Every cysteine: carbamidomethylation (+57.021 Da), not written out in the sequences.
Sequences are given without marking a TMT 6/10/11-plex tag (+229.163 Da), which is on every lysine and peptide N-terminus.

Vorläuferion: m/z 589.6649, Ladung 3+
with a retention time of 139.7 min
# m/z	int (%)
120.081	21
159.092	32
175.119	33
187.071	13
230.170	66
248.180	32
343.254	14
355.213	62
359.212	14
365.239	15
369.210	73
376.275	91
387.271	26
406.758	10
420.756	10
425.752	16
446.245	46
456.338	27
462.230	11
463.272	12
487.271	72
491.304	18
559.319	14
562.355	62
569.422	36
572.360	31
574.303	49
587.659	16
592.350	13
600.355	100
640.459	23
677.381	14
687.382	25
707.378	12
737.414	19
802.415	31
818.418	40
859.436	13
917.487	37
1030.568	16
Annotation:
175.119,y1
387.271,y3
559.319,y5
687.382,y6
818.418,y7
917.487,y8
1030.568,y9
359.212,b1
487.271,b2
600.355,b3
737.414,b4
369.210,b4^2
425.752,b5^2
572.360,a3
230.170,cleaved tag
Best candidate: EQLHLVMQGDVIR
Reliability: near certain, 99%
Calculated mass: 1765.9712 Da | Precursor error: +1.0 ppm | Explained intensity: 46% | Protein match: Myb-binding protein 1A (MYBBP1A, Q9BQG0) | Stretches of unproven order: G9-D10, V11-I12

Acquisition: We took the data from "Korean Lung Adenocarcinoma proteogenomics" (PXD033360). The biological source of the sample is Homo sapiens. The sample: material: lung tissue; clinical group: never-smoker lung adenocarcinoma without EGFR or ALK alteration; extract: tryptic peptides, high-pH reversed-phase fraction, global proteome; fraction: 18. Peptides were generated by digestion with trypsin. Instrument used: Q Exactive. Fragmentation used: HCD.